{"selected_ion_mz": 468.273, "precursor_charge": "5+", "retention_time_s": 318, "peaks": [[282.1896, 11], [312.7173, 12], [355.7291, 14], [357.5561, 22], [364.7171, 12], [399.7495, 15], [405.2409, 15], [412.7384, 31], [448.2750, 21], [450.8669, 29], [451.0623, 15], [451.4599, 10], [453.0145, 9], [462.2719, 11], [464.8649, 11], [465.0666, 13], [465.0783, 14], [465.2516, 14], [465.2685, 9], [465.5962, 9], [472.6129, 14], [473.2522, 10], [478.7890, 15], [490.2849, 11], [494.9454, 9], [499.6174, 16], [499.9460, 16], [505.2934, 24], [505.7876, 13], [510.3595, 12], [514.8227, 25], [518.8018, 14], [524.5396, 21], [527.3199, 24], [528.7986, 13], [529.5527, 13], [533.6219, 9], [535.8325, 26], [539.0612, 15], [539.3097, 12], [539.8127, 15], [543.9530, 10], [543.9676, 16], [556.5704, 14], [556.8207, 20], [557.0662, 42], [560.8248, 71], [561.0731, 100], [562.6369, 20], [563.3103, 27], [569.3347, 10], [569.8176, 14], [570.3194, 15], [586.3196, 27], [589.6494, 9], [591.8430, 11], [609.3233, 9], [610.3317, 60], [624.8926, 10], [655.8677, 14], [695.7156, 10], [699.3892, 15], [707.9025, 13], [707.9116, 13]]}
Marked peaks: y9 2+ = 535.8325, y9 3+ = 357.5561, y12 2+ = 707.9025, y13 3+ = 505.2934, y15 3+ = 562.6369, y16 3+ = 586.3196, b4 = 510.3595, b8 2+ = 412.7384, b9 2+ = 462.2719, b10 2+ = 505.7876, b11 2+ = 569.8176, y8-NH3 2+ = 478.7890, y9-NH3 2+ = 527.3199, y10-NH3 2+ = 591.8430, y11-NH3 2+ = 655.8677, y12-NH3 2+ = 699.3892, b5-H2O 2+ = 282.1896, b11-H2O 2+ = 560.8248, precursor-NH3 5+ = 464.8649, precursor-NH3 5+ isotope = 465.0666, precursor-NH3 5+ 2nd isotope = 465.2685, b11 2+ isotope = 570.3194
Best hit: PKRKAAGDVSQEPKRRSARLS
Confidence: 90%
Modifications: none
Molecular formula: C97H173N37O30
Calculated monoisotopic mass: 2336.3149 Da
Share of listed intensity explained: 36%
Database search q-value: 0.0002
Source protein: High mobility group nucleosome-binding domain-containing protein 5 (Hmgn5, Q9JL35)
Order not fixed by the main ion series: P1-K4, G7-D8, P13-S21

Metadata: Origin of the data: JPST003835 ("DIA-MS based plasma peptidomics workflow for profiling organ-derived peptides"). Sample origin: Mus musculus. Sample details: material: cerebellum; extract: endogenous peptide extract. Protease: none. Measurements were performed with timsTOF HT as the instrument.